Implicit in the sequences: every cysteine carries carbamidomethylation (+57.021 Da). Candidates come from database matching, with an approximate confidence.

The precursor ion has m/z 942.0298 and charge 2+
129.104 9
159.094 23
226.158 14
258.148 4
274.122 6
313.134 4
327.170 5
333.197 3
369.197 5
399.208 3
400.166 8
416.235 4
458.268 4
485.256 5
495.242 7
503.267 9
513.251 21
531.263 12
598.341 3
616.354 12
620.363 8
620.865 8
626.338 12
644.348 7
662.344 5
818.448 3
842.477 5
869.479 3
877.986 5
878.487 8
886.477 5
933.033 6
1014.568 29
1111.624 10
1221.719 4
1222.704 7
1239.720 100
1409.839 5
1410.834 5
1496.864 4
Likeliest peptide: LSWSGIPKPVRPMTWK 90%
Modified residues: none; Chemical formula: C89H139N23O20S; Precursor mass error: +8.7 ppm; Source protein: TBC1 domain family member 22A (TBC1D22A, Q8WUA7); Location: 218-233; Neutral mass: 1882.045 Da; Order not shown by the fragments: L1-W3, P7-K8, P9-V10, P12-T14, W15-K16
Ion assignments:
  129.104 y1-H2O
  159.094 Imm-W
  226.158 PK internal
  258.148 SGI internal
  274.122 SW internal
  333.197 y2
  369.197 b3-H2O
  416.235 y3-H2O
  503.267 a5
  513.251 b5-H2O
  531.263 b5
  616.354 a6
  620.363 y10++
  620.865 y10++ isotope
  626.338 b6-H2O
  644.348 b6
  662.344 y5
  818.448 y6
  933.033 prec-H2O++
  1014.568 y8
  1221.719 b11
  1222.704 y10-NH3
  1239.720 y10
  1409.839 y12
  1410.834 y12 isotope
  1496.864 y13

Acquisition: Sampled organism(s): Homo sapiens. Digest: trypsin. Fragmentation technique: HCD.